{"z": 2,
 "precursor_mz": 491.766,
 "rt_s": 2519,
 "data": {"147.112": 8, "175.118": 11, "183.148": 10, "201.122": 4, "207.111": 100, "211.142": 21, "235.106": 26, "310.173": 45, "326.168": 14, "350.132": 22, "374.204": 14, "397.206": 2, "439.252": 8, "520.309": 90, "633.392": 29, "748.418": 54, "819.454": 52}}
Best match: YADLPLYK
P(correct): 99%
Modified residues: none
Calculated monoisotopic mass: 981.5171 Da
Matched intensity: 97%
Backbone bonds with an ion: 6 of 7
Marked peaks:
m/z 147.11: y1
m/z 183.15: internal LP-28
m/z 207.11: a2
m/z 211.14: internal LP
m/z 235.11: b2
m/z 310.17: y2
m/z 326.17: internal DLP
m/z 350.13: b3
m/z 374.20: internal PLY
m/z 397.21: internal ADLP
m/z 439.25: internal DLPL
m/z 520.31: y4
m/z 633.39: y5
m/z 748.42: y6
m/z 819.45: y7

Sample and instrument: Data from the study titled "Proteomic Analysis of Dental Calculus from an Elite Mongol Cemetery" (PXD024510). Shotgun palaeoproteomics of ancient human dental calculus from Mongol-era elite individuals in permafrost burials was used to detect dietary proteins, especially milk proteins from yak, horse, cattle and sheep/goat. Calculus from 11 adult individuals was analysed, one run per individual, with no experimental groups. Cleavage enzyme: trypsin.